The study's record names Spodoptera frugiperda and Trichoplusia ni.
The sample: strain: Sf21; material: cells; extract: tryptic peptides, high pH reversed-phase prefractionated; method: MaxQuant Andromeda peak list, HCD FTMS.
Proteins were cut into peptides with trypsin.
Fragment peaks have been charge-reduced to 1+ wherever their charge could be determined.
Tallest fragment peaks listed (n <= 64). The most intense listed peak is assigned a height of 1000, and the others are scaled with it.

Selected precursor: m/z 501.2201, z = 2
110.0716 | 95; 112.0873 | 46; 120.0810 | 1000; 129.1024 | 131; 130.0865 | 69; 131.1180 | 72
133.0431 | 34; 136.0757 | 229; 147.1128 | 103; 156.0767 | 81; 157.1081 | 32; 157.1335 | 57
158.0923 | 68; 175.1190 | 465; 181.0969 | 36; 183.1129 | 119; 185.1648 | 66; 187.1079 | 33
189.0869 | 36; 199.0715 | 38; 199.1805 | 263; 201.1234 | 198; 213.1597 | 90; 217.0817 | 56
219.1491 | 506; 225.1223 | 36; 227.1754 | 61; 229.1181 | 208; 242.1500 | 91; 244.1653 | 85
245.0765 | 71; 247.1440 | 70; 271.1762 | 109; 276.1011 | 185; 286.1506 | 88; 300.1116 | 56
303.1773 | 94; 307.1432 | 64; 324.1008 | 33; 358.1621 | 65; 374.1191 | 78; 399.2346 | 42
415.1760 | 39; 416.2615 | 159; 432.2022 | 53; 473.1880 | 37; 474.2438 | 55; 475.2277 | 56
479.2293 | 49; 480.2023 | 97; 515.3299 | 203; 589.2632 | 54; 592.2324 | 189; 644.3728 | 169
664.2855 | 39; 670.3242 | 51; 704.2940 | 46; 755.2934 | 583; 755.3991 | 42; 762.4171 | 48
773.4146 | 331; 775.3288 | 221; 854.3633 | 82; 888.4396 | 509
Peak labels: {"y2": 276.1011, "y3": 432.2022, "y4": 592.2324, "y5": 755.2934, "y6": 854.3633, "b2": 247.1440, "y3-NH3": 415.1760, "a2": 219.1491, "int YC(cam)R": 480.2023, "imm. R-NH3": 112.0873, "imm. F": 120.0810, "imm. C(cam)": 133.0431, "imm. Y": 136.0757}
Candidate: FVYC(cam)RPC(cam)
P(correct): 0.98
Lower-ranked matches: none close
Mods: carbamidomethylation on C4 and carbamidomethylation on C7 | Chemical formula: C44H64N12O11S2 | Theoretical neutral mass: 1000.4259 Da | Bond coverage: 5 of 6 | From protein: Retinol dehydrogenase 13-like (LOC118275700, A0A2H1V0I4) | Precursor neutral mass: 1000.426 Da | Specificity: one end was not made by the enzyme